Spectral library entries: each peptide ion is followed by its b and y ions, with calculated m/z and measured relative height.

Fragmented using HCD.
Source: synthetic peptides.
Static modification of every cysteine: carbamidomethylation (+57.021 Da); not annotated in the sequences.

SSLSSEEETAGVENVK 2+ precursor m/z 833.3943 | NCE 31
147.113 40 y1
175.071 32 b2
246.181 13 y2
288.155 30 b3
360.224 36 y3
375.187 30 b4
489.267 67 y4
645.357 87 y6
716.394 76 y7
817.441 100 y8
946.484 80 y9
1075.527 78 y10
1204.569 60 y11
1291.601 73 y12
1378.633 79 y13

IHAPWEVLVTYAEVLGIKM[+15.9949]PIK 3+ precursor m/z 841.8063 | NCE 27
147.113 8 y1
251.150 78 b2
322.187 100 b3
357.250 8 y3
458.288 6 y8^2
504.285 5 y4
523.295 4 b9^2
573.819 6 b10^2
632.380 7 y5
690.869 6 b12^2
734.362 4 b6
739.918 4 y13^2
755.390 12 b13^2
802.486 20 y7
804.925 5 b14^2
833.430 12 b7
895.528 8 y16^2
915.570 11 y8
946.515 6 b8
946.519 6 b17^2
960.050 5 y17^2
1014.638 5 y9
1045.583 6 b9
1053.089 5 y18^2
1101.616 61 y19^2
1137.134 50 y20^2
1143.681 6 y10
1214.718 6 y11
1478.829 8 y13

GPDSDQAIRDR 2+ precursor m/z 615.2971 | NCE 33
155.081 7 b2
175.119 55 y1
270.108 17 b3
290.146 9 y2
379.717 100 y6^2
480.746 98 y8^2
538.260 28 y9^2
586.786 14 y10^2
758.427 12 y6
1055.475 35 b10